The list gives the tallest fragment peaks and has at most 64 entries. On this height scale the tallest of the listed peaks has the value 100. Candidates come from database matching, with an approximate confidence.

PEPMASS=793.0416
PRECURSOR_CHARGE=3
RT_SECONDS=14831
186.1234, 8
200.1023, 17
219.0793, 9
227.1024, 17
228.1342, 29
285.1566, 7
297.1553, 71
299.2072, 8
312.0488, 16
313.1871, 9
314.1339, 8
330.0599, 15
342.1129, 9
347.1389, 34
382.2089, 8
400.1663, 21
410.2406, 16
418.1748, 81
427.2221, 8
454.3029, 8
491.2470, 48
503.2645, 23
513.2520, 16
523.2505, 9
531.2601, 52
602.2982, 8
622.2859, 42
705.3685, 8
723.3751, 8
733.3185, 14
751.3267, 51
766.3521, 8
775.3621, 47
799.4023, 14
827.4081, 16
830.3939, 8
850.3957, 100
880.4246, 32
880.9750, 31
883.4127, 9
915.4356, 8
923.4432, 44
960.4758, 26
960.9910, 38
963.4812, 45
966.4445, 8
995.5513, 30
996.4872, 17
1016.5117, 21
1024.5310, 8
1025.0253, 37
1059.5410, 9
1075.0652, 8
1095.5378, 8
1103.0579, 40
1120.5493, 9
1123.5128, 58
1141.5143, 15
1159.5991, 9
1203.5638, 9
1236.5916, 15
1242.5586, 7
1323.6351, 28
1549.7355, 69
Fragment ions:
491.2470 y5
622.2859 y6
751.3267 y7
850.3957 y8
963.4812 y9
1123.5128 y10
1236.5916 y11
1323.6351 y12
1549.7355 y14
775.3621 y14 2+
923.4432 y17 2+
219.0793 b2
347.1389 b3
418.1748 b4
531.2601 b5
827.4081 b8
733.3185 y7-H2O
766.3521 y14-H2O 2+
830.3939 y15-H2O 2+
400.1663 b4-H2O
513.2520 b5-H2O
503.2645 a5
200.1023 internal QA
227.1024 internal PE
297.1553 internal PAQ
313.1871 internal QAL
314.1339 internal PES
410.2406 internal QALP
427.2221 internal PESL
523.2505 internal PAQPE
Peptide candidates: {"SMQALPAQPESLC(+57.02)IVEMGGTEK with an M+1 precursor": "90%"}
Modifications: carbamidomethylation on C13 | Theoretical neutral mass: 2375.1171 Da | Intensity explained: 65% | Bond coverage: 13 of 21 | Species: Homo sapiens | Measured neutral mass: 2376.103 Da (M+1 peak) | Order not fixed by the main ion series: S1-M2, P6-Q8, P9-E10, G18-K22

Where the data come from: Derived from Homo sapiens. Sample conditions: material: cell lysate tryptic digest; method: 1D RP UHPLC-MS/MS, 480 min gradient. Fragmentation type: HCD.